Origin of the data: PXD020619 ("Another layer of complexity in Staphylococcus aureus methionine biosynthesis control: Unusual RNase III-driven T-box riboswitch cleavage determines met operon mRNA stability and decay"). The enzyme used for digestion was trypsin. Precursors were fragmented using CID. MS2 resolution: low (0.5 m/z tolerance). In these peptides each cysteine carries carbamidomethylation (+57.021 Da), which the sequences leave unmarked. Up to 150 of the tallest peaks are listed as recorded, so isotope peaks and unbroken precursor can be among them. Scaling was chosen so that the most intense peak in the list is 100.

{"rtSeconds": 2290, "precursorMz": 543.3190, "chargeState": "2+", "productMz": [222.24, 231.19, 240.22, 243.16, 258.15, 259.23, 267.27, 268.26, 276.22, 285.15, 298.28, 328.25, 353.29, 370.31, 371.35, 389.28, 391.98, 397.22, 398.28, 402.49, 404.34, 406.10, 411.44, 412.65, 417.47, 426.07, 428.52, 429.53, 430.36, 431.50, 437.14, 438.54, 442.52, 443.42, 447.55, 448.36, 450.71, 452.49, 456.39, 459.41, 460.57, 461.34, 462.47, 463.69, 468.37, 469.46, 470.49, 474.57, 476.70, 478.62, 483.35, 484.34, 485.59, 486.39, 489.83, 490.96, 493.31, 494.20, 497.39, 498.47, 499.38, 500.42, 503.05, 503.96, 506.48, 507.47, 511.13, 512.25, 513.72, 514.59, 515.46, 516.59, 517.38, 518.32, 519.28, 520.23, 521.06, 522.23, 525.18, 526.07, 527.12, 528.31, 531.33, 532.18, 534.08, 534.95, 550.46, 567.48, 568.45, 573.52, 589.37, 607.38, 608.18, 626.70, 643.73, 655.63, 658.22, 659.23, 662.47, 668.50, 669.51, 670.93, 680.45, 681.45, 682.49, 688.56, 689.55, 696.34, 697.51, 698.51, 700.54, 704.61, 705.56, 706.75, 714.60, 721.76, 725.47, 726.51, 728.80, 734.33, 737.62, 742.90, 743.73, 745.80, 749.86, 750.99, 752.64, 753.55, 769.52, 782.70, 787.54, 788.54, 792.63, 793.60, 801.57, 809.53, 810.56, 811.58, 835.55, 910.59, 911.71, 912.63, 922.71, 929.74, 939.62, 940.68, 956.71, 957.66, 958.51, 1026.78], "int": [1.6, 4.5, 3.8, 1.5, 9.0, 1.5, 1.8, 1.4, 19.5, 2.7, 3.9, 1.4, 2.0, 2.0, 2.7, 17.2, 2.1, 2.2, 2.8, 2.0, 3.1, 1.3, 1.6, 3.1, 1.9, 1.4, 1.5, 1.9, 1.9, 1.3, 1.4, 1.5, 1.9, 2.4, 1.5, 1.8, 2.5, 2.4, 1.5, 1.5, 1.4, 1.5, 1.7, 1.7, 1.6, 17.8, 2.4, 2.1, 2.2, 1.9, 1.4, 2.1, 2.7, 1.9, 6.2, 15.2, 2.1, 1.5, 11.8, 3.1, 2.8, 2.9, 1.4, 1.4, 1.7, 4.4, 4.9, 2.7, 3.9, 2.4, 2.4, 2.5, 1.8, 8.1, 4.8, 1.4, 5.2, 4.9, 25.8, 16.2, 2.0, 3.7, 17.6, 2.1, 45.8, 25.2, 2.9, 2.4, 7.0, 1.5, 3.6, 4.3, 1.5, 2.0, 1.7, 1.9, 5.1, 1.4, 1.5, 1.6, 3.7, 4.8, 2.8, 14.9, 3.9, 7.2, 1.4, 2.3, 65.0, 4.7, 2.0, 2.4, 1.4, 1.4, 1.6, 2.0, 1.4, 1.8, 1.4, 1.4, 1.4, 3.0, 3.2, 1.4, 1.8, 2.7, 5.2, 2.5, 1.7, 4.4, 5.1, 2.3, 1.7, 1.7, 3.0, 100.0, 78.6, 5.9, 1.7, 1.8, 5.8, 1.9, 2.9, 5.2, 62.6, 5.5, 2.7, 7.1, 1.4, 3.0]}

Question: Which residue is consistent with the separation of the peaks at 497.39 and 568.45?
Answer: Delta = 71.06; match: alanine (A) (residue mass 71.04).

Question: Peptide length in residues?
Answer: 9 residues.

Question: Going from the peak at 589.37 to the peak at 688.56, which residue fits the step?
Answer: The distance between the peaks is 99.19, which fits the residue mass of valine (V), 99.07.

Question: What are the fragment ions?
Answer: 276.22 y2; 389.28 y3; 518.32 y4; 589.37 y5; 688.56 y6; 801.57 y7; 285.15 b2; 398.28 b3; 497.39 b4; 568.45 b5; 697.51 b6; 939.62 b8; 258.15 y2-H2O; 371.35 y3-H2O; 500.42 y4-H2O; 550.46 b5-H2O; 680.45 b6-NH3; 370.31 a3; 469.46 a4; 534.08 precursor-H2O^2+; 498.47 b4 M+1; 689.55 y6 M+1; 698.51 b6 M+1; 940.68 b8 M+1

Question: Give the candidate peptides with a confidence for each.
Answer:
1) RQIVAELEK | near certain

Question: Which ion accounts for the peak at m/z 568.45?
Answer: The ion at m/z 568.45 is b5, corresponding to the first 5 residues (RQIVA), charge 1+.

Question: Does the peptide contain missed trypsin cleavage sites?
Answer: It contains 1, located after R1.